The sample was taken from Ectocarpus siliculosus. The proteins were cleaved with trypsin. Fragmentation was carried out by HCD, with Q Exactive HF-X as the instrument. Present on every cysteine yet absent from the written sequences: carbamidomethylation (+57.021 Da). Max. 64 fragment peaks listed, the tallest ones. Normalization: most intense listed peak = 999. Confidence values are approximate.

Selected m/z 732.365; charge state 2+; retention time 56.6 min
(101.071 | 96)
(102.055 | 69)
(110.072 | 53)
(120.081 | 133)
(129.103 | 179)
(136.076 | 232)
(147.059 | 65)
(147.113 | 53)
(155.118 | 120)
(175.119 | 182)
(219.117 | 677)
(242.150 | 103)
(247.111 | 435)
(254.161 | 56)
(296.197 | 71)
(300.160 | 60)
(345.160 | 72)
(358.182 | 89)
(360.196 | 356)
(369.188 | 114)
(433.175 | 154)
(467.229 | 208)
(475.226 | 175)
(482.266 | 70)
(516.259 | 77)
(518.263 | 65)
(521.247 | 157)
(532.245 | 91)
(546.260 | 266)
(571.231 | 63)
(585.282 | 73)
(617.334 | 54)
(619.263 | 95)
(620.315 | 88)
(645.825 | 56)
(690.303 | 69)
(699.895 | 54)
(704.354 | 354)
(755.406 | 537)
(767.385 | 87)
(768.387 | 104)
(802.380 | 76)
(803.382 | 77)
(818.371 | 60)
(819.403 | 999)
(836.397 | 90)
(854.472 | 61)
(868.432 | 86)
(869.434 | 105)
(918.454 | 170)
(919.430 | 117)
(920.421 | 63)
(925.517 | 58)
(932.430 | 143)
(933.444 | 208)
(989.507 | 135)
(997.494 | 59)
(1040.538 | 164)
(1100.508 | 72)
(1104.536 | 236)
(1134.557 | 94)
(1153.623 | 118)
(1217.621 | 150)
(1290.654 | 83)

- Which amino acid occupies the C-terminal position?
  R = arginine.

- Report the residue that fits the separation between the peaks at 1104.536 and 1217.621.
  Observed 113.085, residue mass 113.084, matched to leucine or isoleucine (L/I).

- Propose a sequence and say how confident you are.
  M[Oxidation]VIDAVPSVDM[Oxidation]VR [0.99]

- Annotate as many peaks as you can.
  {"175.119": "y1", "219.117": "a2", "247.111": "b2", "296.197": "b3-CH4SO", "360.196": "b3", "475.226": "b4", "518.263": "a5", "546.260": "b5", "755.406": "y7-CH4SO", "802.380": "y7-NH3", "803.382": "y7-NH3 13C", "819.403": "y7", "854.472": "y8-CH4SO", "925.517": "y9-CH4SO", "989.507": "y9", "1040.538": "y10-CH4SO", "1104.536": "y10", "1153.623": "y11-CH4SO", "1217.621": "y11"}

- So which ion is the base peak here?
  The signal at m/z 819.403 corresponds to y7, namely the last 7 residues (PSVDMVR), charge 1+.

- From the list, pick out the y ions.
  y1, y7, y9, y10 and y11.